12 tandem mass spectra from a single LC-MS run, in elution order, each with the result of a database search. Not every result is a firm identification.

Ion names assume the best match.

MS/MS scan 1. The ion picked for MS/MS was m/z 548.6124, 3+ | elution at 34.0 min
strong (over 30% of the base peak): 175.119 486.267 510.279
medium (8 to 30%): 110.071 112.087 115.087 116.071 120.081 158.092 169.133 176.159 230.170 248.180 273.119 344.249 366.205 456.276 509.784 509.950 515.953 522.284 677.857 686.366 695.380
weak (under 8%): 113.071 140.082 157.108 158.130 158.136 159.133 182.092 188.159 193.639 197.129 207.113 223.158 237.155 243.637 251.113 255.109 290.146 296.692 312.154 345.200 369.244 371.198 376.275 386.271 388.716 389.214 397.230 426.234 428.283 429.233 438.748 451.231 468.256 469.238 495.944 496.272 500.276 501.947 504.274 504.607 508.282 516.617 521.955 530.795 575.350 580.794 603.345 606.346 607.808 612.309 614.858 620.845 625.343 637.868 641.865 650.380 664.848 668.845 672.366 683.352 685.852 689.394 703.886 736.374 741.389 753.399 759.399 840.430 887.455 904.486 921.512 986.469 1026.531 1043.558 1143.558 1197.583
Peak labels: 175.119 [y1 +R], 290.146 [y2 +D], 389.214 [y3 +V], 486.267 [y4 +P], 243.637 [y4^2+], 429.233 [y7^2+ +SQR], 386.271 [b1 +(+229.16)-R], 193.639 [b1^2+], 237.155 [b2^2+ +S], 157.108 [y1-H2O], 158.092 [y1-NH3], 273.119 [y2-NH3], 468.256 [y4-H2O], 469.238 [y4-NH3], 625.343 [y5-NH3], 753.399 [y6-NH3], 840.430 [y7-NH3], 580.794 [y10-H3PO4^2+], 456.276 [b2-NH3], 603.345 [b3-NH3], 689.394 [b4-H3PO4], 345.200 [b4-H3PO4^2+], 388.716 [b5-H3PO4^2+], 904.486 [b6-H3PO4], 530.795 [b7-H3PO4^2+], 668.845 [b9-H2O^2+], 686.366 [b10-H3PO4^2+], 515.953 [parent-H3PO4^3+], 169.133 [internal-PV-CO], 197.129 [internal-PV], 312.154 [internal-PVD], 112.087 [R-NH3 immonium], 120.081 [F immonium], 230.170 [intact tag]
ID: (+229.16)-RSFS(+79.97)SQRPVDR (95%)
Error: +0.6 ppm; Cleavages seen: 7 of 10

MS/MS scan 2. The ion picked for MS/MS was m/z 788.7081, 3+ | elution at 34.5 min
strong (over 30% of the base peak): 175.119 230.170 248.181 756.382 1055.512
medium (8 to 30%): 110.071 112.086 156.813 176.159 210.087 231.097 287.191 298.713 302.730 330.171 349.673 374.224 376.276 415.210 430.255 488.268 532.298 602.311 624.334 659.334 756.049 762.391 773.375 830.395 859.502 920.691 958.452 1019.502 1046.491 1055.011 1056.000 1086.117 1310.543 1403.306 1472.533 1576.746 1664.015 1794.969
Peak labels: 175.119 [y1 +R], 287.191 [b1 +(+229.16)-G], 374.224 [b2 +S], 488.268 [b4 +GG], 602.311 [b6 +GG], 659.334 [b7 +G], 773.375 [b9 +GG], 830.395 [b10 +G], 958.452 [b11 +Q], 532.298 [y7-H3PO4^2+], 756.049 [parent-H3PO4^3+], 112.086 [R-NH3 immonium], 230.170 [intact tag], 756.382 [parent-H3PO4^3+ 13C]
ID: (+229.16)-GSGGGGGGGGQGSTNYGK(+229.16)S(+79.97)QR (35%); else (+229.16)-GSGGGGGGGGQGSTNY(+79.97)GK(+229.16)SQR (25%); else (+229.16)-GSGGGGGGGGQGS(+79.97)TNYGK(+229.16)SQR (20%); else (+229.16)-GSGGGGGGGGQGST(+79.97)NYGK(+229.16)SQR (15%)
Same sequence; the site is what is uncertain.

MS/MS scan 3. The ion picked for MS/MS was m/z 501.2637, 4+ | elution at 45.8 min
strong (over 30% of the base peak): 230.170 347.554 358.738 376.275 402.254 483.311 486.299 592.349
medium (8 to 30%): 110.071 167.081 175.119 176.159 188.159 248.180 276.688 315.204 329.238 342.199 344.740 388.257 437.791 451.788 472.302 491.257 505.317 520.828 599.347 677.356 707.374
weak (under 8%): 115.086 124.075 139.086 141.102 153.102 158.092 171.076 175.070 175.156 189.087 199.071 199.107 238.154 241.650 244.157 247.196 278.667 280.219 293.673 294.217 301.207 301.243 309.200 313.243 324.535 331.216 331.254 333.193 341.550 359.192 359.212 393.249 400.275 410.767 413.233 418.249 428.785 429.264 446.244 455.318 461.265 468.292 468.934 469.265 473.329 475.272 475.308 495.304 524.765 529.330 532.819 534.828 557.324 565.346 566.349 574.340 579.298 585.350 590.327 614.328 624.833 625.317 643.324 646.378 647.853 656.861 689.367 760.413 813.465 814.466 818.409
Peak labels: 376.275 [y1 +K(+229.16)], 505.317 [y2 +E], 592.349 [y3 +S], 707.374 [y4 +D], 294.217 [b1^2+ +(+229.16)-K(+229.16)], 358.738 [b2^2+ +E], 402.254 [b3^2+ +S], 451.788 [b4^2+ +V], 244.157 [y2-H2O^2+], 574.340 [y3-H2O], 689.367 [y4-H2O], 818.409 [y5-H2O], 393.249 [b3-H2O^2+], 486.299 [b5-H3PO4^2+], 534.828 [b6-H3PO4^2+], 599.347 [b7-H3PO4^2+], 656.861 [b8-H3PO4^2+], 230.170 [intact tag]
ID: (+229.16)-K(+229.16)ESVS(+79.97)PEDSEK(+229.16) (98%)
Error: -1.0 ppm; Cleavages seen: 8 of 10

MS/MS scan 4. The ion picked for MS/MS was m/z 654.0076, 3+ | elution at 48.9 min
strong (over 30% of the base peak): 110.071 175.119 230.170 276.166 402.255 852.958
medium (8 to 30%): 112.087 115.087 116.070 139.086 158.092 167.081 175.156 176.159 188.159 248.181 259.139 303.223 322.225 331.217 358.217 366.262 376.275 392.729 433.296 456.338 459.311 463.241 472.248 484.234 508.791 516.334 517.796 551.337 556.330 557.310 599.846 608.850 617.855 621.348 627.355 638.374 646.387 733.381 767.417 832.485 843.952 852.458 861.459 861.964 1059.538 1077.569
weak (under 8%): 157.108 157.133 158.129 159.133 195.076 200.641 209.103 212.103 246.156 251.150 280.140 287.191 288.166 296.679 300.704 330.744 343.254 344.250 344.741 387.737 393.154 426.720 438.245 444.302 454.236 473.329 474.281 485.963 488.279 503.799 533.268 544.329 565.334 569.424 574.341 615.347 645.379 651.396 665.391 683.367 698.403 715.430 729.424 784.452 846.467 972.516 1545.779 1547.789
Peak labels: 175.119 [y1 +R], 276.166 [y2 +T], 533.268 [y4 +QE], 733.381 [y6 +SL], 846.467 [y7 +I], 331.217 [b1 +(+229.16)-T], 344.741 [b2^2+ +K(+229.16)], 402.255 [b3^2+ +D], 474.281 [b5^2+ +SG], 157.108 [y1-H2O], 158.092 [y1-NH3], 259.139 [y2-NH3], 972.516 [y9-H3PO4], 1059.538 [y10-H3PO4], 508.791 [b6-H3PO4^2+], 565.334 [b7-H3PO4^2+], 608.850 [b8-H3PO4^2+], 665.391 [b9-H3PO4^2+], 729.424 [b10-H3PO4^2+], 303.223 [a1], 621.348 [parent-H3PO4^3+], 112.087 [R-NH3 immonium], 230.170 [intact tag]
ID: (+229.16)-TK(+229.16)DSGS(+79.97)ISLQETR (95%)
Error: -3.6 ppm; Cleavages seen: 9 of 12

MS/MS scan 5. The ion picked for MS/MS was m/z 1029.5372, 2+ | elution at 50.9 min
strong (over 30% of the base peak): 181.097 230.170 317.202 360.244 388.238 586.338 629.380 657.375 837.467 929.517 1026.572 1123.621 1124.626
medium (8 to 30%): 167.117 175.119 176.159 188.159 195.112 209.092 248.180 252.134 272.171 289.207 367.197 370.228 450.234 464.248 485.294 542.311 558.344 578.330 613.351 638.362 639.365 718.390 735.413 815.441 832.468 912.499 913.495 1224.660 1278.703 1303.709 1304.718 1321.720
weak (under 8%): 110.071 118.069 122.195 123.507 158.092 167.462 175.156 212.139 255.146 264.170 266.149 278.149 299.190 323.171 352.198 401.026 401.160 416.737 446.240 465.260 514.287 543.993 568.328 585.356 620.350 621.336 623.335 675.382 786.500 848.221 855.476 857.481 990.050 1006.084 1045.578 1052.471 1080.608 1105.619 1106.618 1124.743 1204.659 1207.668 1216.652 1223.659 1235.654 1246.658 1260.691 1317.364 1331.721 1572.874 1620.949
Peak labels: 175.119 [y1 +R], 272.171 [y2 +P], 638.362 [y6], 735.413 [y7 +P], 832.468 [y8 +P], 929.517 [y9 +P], 465.260 [y9^2+], 1026.572 [y10 +P], 1123.621 [y11 +P], 317.202 [b1 +(+229.16)-S], 388.238 [b2 +A], 485.294 [b3 +P], 586.338 [b4 +T], 657.375 [b5 +A], 158.092 [y1-NH3], 255.146 [y2-NH3], 620.350 [y6-H2O], 621.336 [y6-NH3], 718.390 [y7-NH3], 815.441 [y8-NH3], 912.499 [y9-NH3], 1105.619 [y11-H2O], 1303.709 [y13-H3PO4], 370.228 [b2-H2O], 568.328 [b4-H2O], 639.365 [b5-H2O], 837.467 [b7-H3PO4], 289.207 [a1], 360.244 [a2], 558.344 [a4], 629.380 [a5], 167.117 [internal-PP-CO], 195.112 [internal-PP], 266.149 [internal-PPA], 367.197 [internal-PTAP], 464.248 [internal-PPPAT], 230.170 [intact tag], 1106.618 [y11-H2O 13C], 1124.626 [y11 13C]
ID: (+229.16)-SAPTAPT(+79.97)PPPPPPPATPR (99%)
Error: +2.4 ppm; Cleavages seen: 13 of 17

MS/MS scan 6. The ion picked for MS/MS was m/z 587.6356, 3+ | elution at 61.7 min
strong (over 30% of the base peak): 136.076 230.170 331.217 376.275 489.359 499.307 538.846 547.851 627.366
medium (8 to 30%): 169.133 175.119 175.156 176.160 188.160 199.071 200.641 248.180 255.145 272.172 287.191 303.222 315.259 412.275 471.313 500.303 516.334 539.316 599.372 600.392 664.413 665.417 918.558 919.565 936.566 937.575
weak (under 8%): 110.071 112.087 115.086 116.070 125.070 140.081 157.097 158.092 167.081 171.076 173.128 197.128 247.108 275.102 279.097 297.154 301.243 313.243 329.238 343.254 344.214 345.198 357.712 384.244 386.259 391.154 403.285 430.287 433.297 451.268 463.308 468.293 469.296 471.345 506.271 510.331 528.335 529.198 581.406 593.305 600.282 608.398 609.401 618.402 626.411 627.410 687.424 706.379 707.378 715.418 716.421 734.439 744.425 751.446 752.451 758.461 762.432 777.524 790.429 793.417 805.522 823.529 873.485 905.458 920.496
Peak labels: 376.275 [y1 +K(+229.16)], 489.359 [y2 +L], 618.402 [y3 +E], 331.217 [b1 +(+229.16)-T], 499.307 [b3 +PA], 627.366 [b4 +Q], 790.429 [b5 +Y], 905.458 [b6 +D], 471.345 [y2-H2O], 600.392 [y3-H2O], 687.424 [y4-H3PO4], 344.214 [y4-H3PO4^2+], 758.461 [y5-H3PO4], 873.485 [y6-H3PO4], 303.222 [a1], 471.313 [a3], 599.372 [a4], 762.432 [a5], 297.154 [internal-PAQ], 136.076 [Y immonium], 230.170 [intact tag]
ID: (+229.16)-TPAQYDAS(+79.97)ELK(+229.16) (99%)
Error: +2.9 ppm; Cleavages seen: 8 of 10

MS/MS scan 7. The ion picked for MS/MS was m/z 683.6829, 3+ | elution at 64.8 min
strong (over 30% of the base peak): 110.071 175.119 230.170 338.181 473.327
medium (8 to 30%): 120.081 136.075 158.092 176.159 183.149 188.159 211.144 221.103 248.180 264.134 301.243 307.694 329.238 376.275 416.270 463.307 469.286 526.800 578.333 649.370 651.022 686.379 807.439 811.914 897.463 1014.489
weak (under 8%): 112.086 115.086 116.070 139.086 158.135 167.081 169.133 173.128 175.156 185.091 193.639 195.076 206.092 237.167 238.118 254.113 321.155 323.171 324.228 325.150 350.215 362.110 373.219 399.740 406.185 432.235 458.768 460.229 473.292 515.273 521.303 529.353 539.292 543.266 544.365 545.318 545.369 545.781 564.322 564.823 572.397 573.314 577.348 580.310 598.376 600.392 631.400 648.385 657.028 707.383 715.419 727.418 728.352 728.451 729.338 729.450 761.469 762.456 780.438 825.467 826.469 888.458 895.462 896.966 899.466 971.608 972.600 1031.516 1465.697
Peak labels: 175.119 [y1 +R], 338.181 [y2 +Y], 580.310 [y4 +IE], 469.286 [y5^2+ +K(+229.16)], 526.800 [y6^2+ +D], 329.238 [b1 +(+229.16)-V], 416.270 [b2 +S], 529.353 [b3 +I], 158.092 [y1-NH3], 321.155 [y2-NH3], 811.914 [y12-H3PO4^2+], 598.376 [b4-H3PO4], 727.418 [b5-H3PO4], 899.466 [b7-H3PO4], 1014.489 [b8-H3PO4], 686.379 [b9-H3PO4^2+], 807.439 [b11-H3PO4^2+], 301.243 [a1], 651.022 [parent-H3PO4^3+], 600.392 [internal-K(+229.16)IE], 715.419 [internal-DK(+229.16)IE], 112.086 [R-NH3 immonium], 136.075 [Y immonium], 230.170 [intact tag]
ID: (+229.16)-VSIS(+79.97)EGDDK(+229.16)IEYR (99%)
Error: +1.7 ppm; Cleavages seen: 8 of 12

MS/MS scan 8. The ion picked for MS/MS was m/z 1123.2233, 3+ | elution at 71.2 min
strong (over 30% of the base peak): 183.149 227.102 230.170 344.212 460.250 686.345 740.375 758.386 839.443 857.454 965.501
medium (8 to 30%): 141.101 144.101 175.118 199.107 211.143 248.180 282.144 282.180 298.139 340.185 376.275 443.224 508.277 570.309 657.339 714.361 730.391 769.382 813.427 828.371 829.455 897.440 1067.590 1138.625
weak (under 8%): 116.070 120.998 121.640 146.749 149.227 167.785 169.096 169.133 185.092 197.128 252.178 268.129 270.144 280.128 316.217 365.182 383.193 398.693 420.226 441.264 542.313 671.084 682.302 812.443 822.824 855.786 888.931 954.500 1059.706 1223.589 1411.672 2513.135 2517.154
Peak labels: 175.118 [y1 +R], 460.250 [y4 +PTS], 686.345 [y6 +PE], 344.212 [b1 +(+229.16)-N], 441.264 [b2 +P], 570.309 [b3 +E], 657.339 [b4 +S], 758.386 [b5 +T], 857.454 [b6 +V], 954.500 [b7 +P], 1067.590 [b8 +I], 1138.625 [b9 +A], 443.224 [y4-NH3], 769.382 [y7-H3PO4], 965.501 [y9-H3PO4], 740.375 [b5-H2O], 839.443 [b6-H2O], 316.217 [a1], 542.313 [a3], 730.391 [a5], 829.455 [a6], 141.101 [internal-AP-CO], 169.096 [internal-AP], 169.133 [internal-VP-CO], 183.149 [internal-PI-CO], 185.092 [internal-PS], 197.128 [internal-VP], 199.107 [internal-PT], 211.143 [internal-PI], 227.102 [internal-PE], 280.128 [internal-APE-H2O], 282.144 [internal-PPS], 282.180 [internal-PIA], 298.139 [internal-APE], 340.185 [internal-PEL], 383.193 [internal-PPST], 508.277 [internal-PIAPE], 230.170 [intact tag]
ID: (+229.16)-NPESTVPIAPELPPSTSTEQPVT(+79.97)PEPTSR (99%)
Error: +1.4 ppm; Cleavages seen: 12 of 28

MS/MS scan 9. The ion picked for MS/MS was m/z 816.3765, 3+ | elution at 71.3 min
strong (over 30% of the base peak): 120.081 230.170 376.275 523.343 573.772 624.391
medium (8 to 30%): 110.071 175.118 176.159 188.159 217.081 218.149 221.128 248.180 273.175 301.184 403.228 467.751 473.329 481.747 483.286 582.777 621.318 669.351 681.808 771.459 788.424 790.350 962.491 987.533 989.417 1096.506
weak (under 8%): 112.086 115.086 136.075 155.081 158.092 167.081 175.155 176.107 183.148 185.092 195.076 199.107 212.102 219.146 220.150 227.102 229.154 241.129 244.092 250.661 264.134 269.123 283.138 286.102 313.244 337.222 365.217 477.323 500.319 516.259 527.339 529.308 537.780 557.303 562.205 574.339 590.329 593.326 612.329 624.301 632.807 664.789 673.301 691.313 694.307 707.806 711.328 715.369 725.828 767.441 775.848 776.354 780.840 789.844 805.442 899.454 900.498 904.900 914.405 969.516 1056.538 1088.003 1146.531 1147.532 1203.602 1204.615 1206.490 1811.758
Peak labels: 376.275 [y1 +K(+229.16)], 523.343 [y2 +F], 624.391 [y3 +T], 771.459 [y4 +F], 900.498 [y5 +E], 987.533 [y6 +S], 1203.602 [y8 +TD], 500.319 [b3 +(+229.16)-GGR], 250.661 [b3^2+], 962.491 [b7], 481.747 [b7^2+], 969.516 [y6-H2O], 483.286 [b3-NH3], 612.329 [b4-NH3], 669.351 [b5-NH3], 516.259 [b8-H3PO4^2+], 1146.531 [b9-H3PO4], 573.772 [b9-H3PO4^2+], 624.301 [b10-H3PO4^2+], 681.808 [b11-H3PO4^2+], 789.844 [b13-H3PO4^2+], 217.081 [internal-DT], 112.086 [R-NH3 immonium], 120.081 [F immonium], 230.170 [intact tag], 790.350 [b13-H3PO4^2+ 13C], 1204.615 [y8 13C]
ID: (+229.16)-GGREGFES(+79.97)DTDSEFTFK(+229.16) (98%)
Error: -0.8 ppm; Cleavages seen: 9 of 16

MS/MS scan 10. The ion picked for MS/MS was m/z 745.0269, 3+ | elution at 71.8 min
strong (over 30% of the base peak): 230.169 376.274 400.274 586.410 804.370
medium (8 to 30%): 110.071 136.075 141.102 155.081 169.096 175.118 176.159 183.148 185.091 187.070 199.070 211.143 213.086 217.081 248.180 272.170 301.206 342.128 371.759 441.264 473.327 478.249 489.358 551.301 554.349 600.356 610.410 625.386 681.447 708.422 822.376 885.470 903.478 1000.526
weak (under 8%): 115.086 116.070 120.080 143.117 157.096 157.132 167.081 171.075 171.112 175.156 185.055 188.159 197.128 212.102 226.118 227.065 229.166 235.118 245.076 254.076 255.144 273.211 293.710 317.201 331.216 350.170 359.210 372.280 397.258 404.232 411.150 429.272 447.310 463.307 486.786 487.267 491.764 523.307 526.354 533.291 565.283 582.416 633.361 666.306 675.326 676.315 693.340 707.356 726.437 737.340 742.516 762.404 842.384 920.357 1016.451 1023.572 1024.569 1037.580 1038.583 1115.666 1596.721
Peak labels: 376.274 [y1 +K(+229.16)], 489.358 [y2 +L], 586.410 [y3 +P], 293.710 [y3^2+], 317.201 [b1 +(+229.16)-S], 404.232 [b2 +S], 551.301 [b3 +F], 920.357 [b6 +S(+79.97)SD], 533.291 [b3-H2O], 707.356 [b5-H3PO4], 822.376 [b6-H3PO4], 523.307 [a3], 342.128 [internal-PDE], 120.080 [F immonium], 230.169 [intact tag]
ID: (+229.16)-SSFS(+79.97)SDPDESEGIPLK(+229.16) (55%); else (+229.16)-SSFSS(+79.97)DPDESEGIPLK(+229.16) (40%)
Same sequence; the site is what is uncertain.

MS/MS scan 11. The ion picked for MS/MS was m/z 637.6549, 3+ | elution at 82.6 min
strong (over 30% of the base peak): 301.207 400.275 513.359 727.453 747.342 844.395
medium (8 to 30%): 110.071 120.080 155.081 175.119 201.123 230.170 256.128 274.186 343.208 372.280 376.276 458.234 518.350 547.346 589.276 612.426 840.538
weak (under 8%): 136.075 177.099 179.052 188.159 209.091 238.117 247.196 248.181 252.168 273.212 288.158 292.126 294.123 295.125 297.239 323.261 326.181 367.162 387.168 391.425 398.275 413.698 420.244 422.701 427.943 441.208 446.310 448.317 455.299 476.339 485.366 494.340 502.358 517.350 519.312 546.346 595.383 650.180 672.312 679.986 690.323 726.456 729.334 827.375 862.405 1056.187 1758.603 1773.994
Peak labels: 175.119 [y1 +R], 274.186 [y2 +V], 301.207 [b1 +(+229.16)-A], 400.275 [b2 +V], 513.359 [b3 +L], 612.426 [b4 +V], 727.453 [b5 +D], 840.538 [b6 +L], 343.208 [y3-H3PO4], 458.234 [y4-H3PO4], 589.276 [y5-H3PO4], 690.323 [y6-H3PO4], 747.342 [y7-H3PO4], 844.395 [y8-H3PO4], 422.701 [y8-H3PO4^2+], 273.212 [a1], 372.280 [a2], 485.366 [a3], 155.081 [internal-PG], 238.117 [internal-PGT-H2O], 256.128 [internal-PGT], 387.168 [internal-PGTM], 230.170 [intact tag]
ID: (+229.16)-AVLVDLEPGTMDS(+79.97)VR (99%)
Error: +0.3 ppm; Cleavages seen: 8 of 14

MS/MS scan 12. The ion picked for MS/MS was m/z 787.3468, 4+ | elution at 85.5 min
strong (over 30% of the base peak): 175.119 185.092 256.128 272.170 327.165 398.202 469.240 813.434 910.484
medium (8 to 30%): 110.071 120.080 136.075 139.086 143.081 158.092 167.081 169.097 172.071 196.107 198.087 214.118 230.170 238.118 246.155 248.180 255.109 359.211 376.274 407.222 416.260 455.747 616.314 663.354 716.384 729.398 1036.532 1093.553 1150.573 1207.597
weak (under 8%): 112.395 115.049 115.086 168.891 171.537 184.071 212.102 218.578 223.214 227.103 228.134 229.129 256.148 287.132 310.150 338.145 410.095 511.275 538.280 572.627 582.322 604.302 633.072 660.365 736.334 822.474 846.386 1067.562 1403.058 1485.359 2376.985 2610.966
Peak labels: 175.119 [y1 +R], 246.155 [y2 +A], 416.260 [y4 +AV], 716.384 [y7 +GGW], 813.434 [y8 +P], 407.222 [y8^2+], 910.484 [y9 +P], 455.747 [y9^2+], 185.092 [b2 +(+42.01)-AA], 256.128 [b3 +A], 327.165 [b4 +A], 398.202 [b5 +A], 469.240 [b6 +A], 582.322 [b7 +L], 158.092 [y1-NH3], 229.129 [y2-NH3], 1036.532 [y11-H3PO4], 1093.553 [y12-H3PO4], 1150.573 [y13-H3PO4], 1207.597 [y14-H3PO4], 604.302 [y14-H3PO4^2+], 167.081 [b2-H2O], 238.118 [b3-H2O], 228.134 [a3], 115.049 [internal-GG], 115.086 [internal-AA-CO], 143.081 [internal-AA], 169.097 [internal-PA], 172.071 [internal-GGG], 212.102 [internal-PGG], 214.118 [internal-AAA]
ID: (+42.01)-AAAAAALSGAGT(+79.97)PPAGGGAGGGGAGGGGS(+79.97)PPGGWAVAR (75%); else (+42.01)-AAAAAALS(+79.97)GAGTPPAGGGAGGGGAGGGGS(+79.97)PPGGWAVAR (15%)
Same sequence; the site is what is uncertain.

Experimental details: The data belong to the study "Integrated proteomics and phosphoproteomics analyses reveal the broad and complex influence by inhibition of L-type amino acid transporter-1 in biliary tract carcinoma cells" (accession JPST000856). The specimen is from Homo sapiens. The sample: strain: KKU-213; material: biliary tract cancer cells; extract: IMAC phosphopeptide enrichment. Proteins were subjected to digestion with trypsin. Source instrument: Q Exactive.